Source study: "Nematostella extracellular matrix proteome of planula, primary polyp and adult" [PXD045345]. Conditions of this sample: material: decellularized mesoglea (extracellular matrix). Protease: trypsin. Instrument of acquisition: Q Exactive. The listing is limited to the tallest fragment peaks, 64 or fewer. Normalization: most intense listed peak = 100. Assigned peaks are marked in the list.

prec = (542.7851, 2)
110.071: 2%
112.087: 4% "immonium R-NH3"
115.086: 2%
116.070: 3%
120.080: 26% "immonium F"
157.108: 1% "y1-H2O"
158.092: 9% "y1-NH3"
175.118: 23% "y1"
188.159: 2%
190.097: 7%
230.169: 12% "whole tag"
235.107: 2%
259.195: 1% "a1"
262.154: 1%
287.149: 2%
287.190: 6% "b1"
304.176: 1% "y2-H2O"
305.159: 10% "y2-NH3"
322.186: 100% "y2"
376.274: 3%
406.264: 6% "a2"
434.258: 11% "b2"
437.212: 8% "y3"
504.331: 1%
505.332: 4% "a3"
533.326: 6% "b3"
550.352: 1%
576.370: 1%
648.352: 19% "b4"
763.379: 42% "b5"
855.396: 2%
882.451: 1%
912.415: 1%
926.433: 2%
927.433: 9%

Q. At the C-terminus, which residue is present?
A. Residue: arginine (R).

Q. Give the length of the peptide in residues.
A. Peptide length = 7 residues.

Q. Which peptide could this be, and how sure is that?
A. [TMT6plex]-GFVDDFR
Chance of being right: 0.99

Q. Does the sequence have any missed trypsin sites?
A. Zero.

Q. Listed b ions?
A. b1, b2, b3, b4 and b5.

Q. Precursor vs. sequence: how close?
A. Theory gives m/z 542.7849; the error is then +0.4 ppm.